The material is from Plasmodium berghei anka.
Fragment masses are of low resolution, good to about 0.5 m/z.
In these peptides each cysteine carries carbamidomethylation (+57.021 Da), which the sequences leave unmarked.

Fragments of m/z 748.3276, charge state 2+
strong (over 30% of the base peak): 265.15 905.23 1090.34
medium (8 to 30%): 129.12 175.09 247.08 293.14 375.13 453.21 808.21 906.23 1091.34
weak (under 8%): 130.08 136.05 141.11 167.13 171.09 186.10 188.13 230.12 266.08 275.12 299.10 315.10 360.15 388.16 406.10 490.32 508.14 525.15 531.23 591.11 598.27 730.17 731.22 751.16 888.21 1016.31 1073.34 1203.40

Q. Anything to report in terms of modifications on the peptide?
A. No, none.

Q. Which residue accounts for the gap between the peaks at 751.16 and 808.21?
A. Between the peaks lies a gap of 57.05, matching glycine (G), for which the residue mass is 57.02.

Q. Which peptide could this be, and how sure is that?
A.
1. EYIGQPGCTDAER (high)

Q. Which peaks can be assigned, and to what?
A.
y8: 905.23
y10: 1090.34
a2: 265.15
b2: 293.14
y8 iso1: 906.23
y3: 375.13
y1: 175.09
y10 iso1: 1091.34
y7: 808.21
y8 2+: 453.21
b3-H2O: 388.16
Y immonium: 136.05
y11: 1203.40
b2-H2O: 275.12
y9-H2O 2+: 508.14
y10-NH3: 1073.34
b3: 406.10
y6: 751.16
y9-NH3: 1016.31